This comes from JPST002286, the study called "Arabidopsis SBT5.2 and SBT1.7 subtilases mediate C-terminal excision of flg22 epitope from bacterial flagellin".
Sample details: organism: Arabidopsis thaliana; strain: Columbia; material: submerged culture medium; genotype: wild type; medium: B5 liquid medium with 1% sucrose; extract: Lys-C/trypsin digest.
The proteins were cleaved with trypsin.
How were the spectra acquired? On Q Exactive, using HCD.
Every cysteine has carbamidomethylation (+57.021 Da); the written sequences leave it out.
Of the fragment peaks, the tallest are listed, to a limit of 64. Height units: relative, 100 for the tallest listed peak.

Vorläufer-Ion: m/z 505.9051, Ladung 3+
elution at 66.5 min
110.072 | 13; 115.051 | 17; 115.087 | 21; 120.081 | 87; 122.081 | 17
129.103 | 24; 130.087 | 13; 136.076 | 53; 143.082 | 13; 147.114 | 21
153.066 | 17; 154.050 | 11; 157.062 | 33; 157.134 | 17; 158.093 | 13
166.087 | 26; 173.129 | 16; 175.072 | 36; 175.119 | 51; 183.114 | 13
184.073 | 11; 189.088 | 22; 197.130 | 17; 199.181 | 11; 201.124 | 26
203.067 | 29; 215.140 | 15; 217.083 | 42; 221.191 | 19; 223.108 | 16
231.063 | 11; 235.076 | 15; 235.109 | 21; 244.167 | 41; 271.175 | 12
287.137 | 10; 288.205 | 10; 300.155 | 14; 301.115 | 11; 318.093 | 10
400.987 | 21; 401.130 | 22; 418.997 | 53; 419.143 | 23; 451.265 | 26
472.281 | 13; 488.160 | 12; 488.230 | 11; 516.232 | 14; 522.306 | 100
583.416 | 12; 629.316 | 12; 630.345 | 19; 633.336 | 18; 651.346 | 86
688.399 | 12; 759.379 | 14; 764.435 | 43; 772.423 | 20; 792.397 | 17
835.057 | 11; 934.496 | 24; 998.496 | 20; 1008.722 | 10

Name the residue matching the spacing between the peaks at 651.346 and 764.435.
The residue mass of leucine or isoleucine (L/I) is 113.084, which matches the gap of 113.089.

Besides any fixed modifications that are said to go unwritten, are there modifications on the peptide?
Yes. Modification(s): oxidation on M7.

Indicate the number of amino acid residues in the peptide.
Residues: 13.

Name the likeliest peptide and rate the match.
SDDTVSM[Oxidation]IEAYLR (prob. 99%)

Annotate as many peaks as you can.
522.306 y4, 651.346 y5, 136.076 immonium Y, 175.119 y1, 764.435 y6, 175.072 a2, 203.067 b2, 451.265 y3, 934.496 y8-CH4SO, 419.143 b4, 401.130 b4-H2O, 998.496 y8, 633.336 y5-H2O, 158.093 y1-NH3, 271.175 y2-NH3, 288.205 y2, 318.093 b3

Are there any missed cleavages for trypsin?
Count: 0.

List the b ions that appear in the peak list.
b2, b3 and b4.